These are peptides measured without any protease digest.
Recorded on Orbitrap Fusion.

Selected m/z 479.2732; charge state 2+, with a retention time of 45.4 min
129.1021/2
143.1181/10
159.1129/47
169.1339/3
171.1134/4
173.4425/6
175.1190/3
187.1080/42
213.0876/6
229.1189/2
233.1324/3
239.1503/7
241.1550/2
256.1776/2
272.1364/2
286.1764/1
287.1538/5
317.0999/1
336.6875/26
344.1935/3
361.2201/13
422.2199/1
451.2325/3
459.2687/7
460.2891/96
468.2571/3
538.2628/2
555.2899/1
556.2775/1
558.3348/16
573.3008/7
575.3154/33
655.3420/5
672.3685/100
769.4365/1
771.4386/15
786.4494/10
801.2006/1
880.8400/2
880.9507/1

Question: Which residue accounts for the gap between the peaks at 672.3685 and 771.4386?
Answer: The interval measures 99.0701 and matches valine (V), residue mass 99.0684.

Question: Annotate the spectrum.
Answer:
a2 159.1129
b2 187.1080
PD internal 213.0876
VR internal 256.1776
b3 286.1764
y6++ 336.6875
y3-NH3 344.1935
y3 361.2201
y4 460.2891
PDVR internal 468.2571
PDVRS internal 555.2899
y5 575.3154
y6-NH3 655.3420
y6 672.3685
y7 771.4386

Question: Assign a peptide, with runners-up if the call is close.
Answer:
- SVVPDVRSV [near certain, 99%]

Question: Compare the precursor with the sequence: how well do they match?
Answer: Calculated m/z: 479.2718; error: +2.9 ppm.

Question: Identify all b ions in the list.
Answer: b2 and b3.

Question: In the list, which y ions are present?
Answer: y3, y4, y5, y6 and y7.

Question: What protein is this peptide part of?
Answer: SWI/SNF-related matrix-associated actin-dependent regulator of chromatin subfamily E member 1 (SMARCE1, Q969G3), residues 210 to 218.